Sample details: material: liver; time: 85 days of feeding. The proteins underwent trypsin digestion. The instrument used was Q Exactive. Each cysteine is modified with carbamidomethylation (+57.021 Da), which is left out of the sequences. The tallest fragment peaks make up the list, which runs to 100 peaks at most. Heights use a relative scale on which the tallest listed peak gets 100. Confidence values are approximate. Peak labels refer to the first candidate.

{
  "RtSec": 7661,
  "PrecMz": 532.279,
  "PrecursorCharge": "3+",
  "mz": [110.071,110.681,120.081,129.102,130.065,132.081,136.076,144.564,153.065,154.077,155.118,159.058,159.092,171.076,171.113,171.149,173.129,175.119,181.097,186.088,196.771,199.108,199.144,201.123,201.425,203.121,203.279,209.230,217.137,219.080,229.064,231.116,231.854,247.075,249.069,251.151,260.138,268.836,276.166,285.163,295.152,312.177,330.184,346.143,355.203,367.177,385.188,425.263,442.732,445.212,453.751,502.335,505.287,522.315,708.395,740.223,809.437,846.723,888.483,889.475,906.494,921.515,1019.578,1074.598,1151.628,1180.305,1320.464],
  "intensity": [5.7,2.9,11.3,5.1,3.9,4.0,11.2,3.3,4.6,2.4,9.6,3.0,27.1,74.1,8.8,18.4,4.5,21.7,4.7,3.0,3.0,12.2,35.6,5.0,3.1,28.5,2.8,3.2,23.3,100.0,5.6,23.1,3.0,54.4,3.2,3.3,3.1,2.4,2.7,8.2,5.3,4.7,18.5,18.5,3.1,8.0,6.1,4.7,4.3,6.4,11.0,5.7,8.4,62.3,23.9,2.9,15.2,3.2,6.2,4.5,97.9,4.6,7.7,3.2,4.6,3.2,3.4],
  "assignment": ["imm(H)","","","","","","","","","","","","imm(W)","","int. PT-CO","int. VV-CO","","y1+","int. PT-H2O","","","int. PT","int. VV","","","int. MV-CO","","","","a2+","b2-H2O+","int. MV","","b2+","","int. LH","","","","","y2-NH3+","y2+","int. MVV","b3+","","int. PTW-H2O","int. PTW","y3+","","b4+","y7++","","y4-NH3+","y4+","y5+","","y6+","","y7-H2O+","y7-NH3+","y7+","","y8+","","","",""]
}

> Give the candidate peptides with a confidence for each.
DMVVMIPTWPLHR
Certainty: confident, 99%
Other candidates: nothing close

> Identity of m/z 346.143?
m/z 346.143 corresponds to b3+, i.e. the first 3 residues (DMV), charge 1+.